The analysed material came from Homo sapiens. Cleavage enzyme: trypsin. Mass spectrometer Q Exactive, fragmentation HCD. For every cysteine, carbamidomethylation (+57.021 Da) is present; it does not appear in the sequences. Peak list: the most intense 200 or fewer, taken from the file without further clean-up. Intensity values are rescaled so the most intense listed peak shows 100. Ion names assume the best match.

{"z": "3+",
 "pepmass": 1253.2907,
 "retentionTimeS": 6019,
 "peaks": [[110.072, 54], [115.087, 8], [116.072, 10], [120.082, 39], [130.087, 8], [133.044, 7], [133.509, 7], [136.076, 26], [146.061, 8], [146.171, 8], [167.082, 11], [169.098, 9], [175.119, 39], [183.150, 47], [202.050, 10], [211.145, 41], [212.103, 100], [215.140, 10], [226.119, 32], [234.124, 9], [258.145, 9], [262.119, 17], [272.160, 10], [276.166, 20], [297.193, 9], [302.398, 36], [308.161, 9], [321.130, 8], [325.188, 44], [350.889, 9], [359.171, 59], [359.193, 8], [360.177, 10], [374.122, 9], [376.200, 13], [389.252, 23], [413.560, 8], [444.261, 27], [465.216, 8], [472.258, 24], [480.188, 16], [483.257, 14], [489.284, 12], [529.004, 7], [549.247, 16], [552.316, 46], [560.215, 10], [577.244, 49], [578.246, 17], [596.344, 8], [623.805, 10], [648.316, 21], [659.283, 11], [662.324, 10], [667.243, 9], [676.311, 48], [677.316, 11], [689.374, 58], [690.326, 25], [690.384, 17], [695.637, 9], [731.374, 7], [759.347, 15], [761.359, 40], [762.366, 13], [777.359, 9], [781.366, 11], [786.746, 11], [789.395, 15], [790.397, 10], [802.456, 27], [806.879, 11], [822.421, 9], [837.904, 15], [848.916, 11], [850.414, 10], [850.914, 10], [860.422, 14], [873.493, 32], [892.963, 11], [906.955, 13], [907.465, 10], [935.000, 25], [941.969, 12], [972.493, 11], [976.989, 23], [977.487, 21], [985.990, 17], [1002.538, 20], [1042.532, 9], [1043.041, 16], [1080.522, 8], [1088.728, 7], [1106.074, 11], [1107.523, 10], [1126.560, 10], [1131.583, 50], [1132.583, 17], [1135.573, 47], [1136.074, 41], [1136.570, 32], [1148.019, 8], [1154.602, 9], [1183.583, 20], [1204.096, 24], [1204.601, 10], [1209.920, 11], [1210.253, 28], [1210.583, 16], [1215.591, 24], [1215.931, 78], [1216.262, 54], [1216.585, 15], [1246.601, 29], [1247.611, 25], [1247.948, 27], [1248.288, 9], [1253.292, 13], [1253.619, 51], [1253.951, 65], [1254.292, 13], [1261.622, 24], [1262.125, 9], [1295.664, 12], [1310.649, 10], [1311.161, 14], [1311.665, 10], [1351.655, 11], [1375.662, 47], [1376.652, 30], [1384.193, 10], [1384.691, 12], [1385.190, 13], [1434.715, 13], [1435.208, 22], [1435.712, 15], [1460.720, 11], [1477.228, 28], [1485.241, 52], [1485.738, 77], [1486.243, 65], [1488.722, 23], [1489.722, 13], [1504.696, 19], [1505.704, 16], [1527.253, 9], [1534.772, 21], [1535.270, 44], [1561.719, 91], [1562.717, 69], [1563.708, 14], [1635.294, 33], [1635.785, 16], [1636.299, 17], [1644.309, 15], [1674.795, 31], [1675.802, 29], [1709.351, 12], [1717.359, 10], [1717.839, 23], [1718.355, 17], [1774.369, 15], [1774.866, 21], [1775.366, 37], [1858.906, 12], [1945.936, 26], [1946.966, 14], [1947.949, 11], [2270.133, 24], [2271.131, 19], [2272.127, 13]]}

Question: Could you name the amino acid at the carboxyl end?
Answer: The residue is arginine (R).

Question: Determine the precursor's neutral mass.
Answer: Take the m/z, subtract 1.00728, multiply what remains by 3, and you get 3756.850 Da.

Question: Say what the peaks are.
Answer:
ion	m/z
y1 +R	175.119
y2 +T	276.166
y3 +L	389.252
y4 +Y	552.316
y5 +H	689.374
y6 +L	802.456
y7 +A	873.493
y8 +E	1002.538
y9 +E	1131.583
y10 +D	1246.601
y10 2+	623.805
y11 +E	1375.662
y12 +E	1504.696
y13 +G	1561.719
y13 2+	781.366
y14 +L	1674.795
y14 2+	837.904
y16 +AL	1858.906
y17 +S	1945.936
y20 +PQV	2270.133
y20 2+	1135.573
y21 2+ +H	1204.096
y23 2+ +VN	1310.649
y24 2+ +F	1384.193
y25 2+ +T	1434.715
y26 2+ +T	1485.241
y27 2+ +V	1534.772
y29 2+ +FW(diox)	1717.359
y30 2+ +N	1774.369
y31 3+ +P	1215.591
b2 +IP	211.145
b3 +N	325.188
b4 +F	472.258
b5 +W(diox)	690.326
b6 +V	789.395
b11	1351.655
b12 +H	1488.722
b15 2+ +PQV	906.955
b17 2+ +SA	985.990
b18 2+ +L	1042.532
b27 2+	1535.270
y20-H2O 2+	1126.560
y28-NH3 2+	1635.294
b3-NH3	308.161
b14-NH3 2+	848.916
b16-NH3 2+	941.969
b17-H2O 2+	976.989
b21-NH3 2+	1183.583
a2	183.150
a3	297.193
a4	444.261
precursor 3+	1253.292
int. PN	212.103
int. LT	215.140
int. PQ	226.119
int. NF-CO	234.124
int. VSA	258.145
int. NF	262.119
int. SAL	272.160
int. PNF	359.171
int. EED	374.122
int. FW(diox)V	465.216
int. NFW(diox)	480.188
int. PQVSA	483.257
int. PNFW(diox)	577.244
int. PQVSAL	596.344
int. PNFW(diox)V	676.311
int. PNFW(diox)VT	777.359
Imm-H	110.072
Imm-F	120.082
Imm-Y	136.076
int. PNF iso1	360.177
int. PNFW(diox) iso1	578.246
int. PNFW(diox)V iso1	677.316
b6 iso1	790.397
b17-H2O 2+ iso1	977.487
b18 2+ iso1	1043.041
y9 iso1	1132.583
y20 2+ iso1	1136.074
y20 2+ iso2	1136.570
y21 2+ iso1	1204.601
y31 3+ iso1	1215.931
y31 3+ iso2	1216.262
y10 iso1	1247.611
precursor 3+ iso1	1253.619
precursor 3+ iso2	1253.951
precursor 3+ iso3	1254.292
y23 2+ iso1	1311.161
y23 2+ iso2	1311.665
y24 2+ iso1	1384.691
y24 2+ iso2	1385.190
y25 2+ iso1	1435.208
y25 2+ iso2	1435.712
y26 2+ iso1	1485.738
y26 2+ iso2	1486.243
b12 iso1	1489.722
y12 iso1	1505.704
y13 iso1	1562.717
y13 iso2	1563.708
y28-NH3 2+ iso1	1635.785
y28-NH3 2+ iso2	1636.299
y14 iso1	1675.802
y30 2+ iso1	1774.866
y30 2+ iso2	1775.366
y20 iso1	2271.131
y20 iso2	2272.127

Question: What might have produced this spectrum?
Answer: IPNFW(diox)VTTFVNHPQVSALLGEEDEEALHYLTR
Posterior probability: 90%